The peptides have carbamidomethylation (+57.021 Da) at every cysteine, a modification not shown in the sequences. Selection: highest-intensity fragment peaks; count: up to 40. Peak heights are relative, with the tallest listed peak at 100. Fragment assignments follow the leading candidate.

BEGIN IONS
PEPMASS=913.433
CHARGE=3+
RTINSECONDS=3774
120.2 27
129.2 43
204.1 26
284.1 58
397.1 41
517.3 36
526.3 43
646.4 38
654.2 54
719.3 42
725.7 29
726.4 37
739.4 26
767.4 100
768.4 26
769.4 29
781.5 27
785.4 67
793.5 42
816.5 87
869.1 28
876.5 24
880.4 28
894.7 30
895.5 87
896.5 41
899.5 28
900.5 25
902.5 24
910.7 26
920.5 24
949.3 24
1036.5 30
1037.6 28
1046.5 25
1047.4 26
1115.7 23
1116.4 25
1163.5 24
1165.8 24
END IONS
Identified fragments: y6 = 646.4, y7 = 793.5, y7 2+ = 397.1, y9 = 1036.5, y10 = 1165.8, y13 2+ = 725.7, y16 2+ = 920.5, b6 = 526.3, b9 = 899.5, b10 = 1046.5, b19 2+ = 1047.4, y14-H2O 2+ = 781.5, F immonium = 120.2
Best match: VTGNPGDEEFIEPSTENEFGLTSLR
Confidence in the match: 90%
Monoisotopic mass: 2737.2719 Da
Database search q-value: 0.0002
Protein match: Protein HEG homolog 1 (HEG1, Q9ULI3)
Protein's organism: Homo sapiens
Precursor neutral mass: 2737.277 Da
Order not shown by the fragments: V1-G6, D7-E9, I11-E12, P13-T15, N17-E18, G20-R25

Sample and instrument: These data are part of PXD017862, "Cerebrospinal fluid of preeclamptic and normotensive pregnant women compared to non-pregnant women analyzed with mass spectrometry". Organism: Homo sapiens. The sample: material: cerebrospinal fluid. The digest was prepared with trypsin. The measurements were made on Orbitrap Fusion Lumos. Low-resolution MS/MS; allow 0.5 m/z on fragment masses.